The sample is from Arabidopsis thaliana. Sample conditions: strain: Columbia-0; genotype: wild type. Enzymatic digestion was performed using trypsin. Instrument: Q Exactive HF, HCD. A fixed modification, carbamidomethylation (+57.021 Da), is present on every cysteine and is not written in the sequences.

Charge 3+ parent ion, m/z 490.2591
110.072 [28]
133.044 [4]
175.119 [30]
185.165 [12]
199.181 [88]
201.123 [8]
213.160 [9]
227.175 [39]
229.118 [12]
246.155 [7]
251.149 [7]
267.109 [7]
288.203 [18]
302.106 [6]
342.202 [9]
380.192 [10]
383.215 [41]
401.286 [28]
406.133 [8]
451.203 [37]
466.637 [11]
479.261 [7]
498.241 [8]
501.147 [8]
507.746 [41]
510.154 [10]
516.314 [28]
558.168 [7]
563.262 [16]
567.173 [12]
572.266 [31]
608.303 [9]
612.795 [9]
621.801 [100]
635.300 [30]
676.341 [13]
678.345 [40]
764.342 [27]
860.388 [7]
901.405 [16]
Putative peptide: ILVELHEHDHAR
Match probability: 99%
Lower-ranked matches: none found
PTMs: none | Elemental formula: C64H101N21O19 | Calculated mass: 1467.7583 Da | Precursor mass error: -1.9 ppm | Residues the ladder does not order: none
Identified fragments: 110.072 is immonium H, 175.119 is y1, 185.165 is int LV-CO, 199.181 is a2, 201.123 is int VE-CO, 213.160 is int LV, 227.175 is b2, 229.118 is int VE, 246.155 is y2, 251.149 is int LH, 267.109 is int HE, 342.202 is int LVE, 380.192 is int ELH, 383.215 is y3, 451.203 is y7 2+, 479.261 is int VELH, 498.241 is y4, 507.746 is y8 2+, 563.262 is y9-H2O 2+, 572.266 is y9 2+, 612.795 is y10-H2O 2+, 621.801 is y10 2+, 635.300 is y5, 678.345 is y11 2+, 764.342 is y6, 901.405 is y7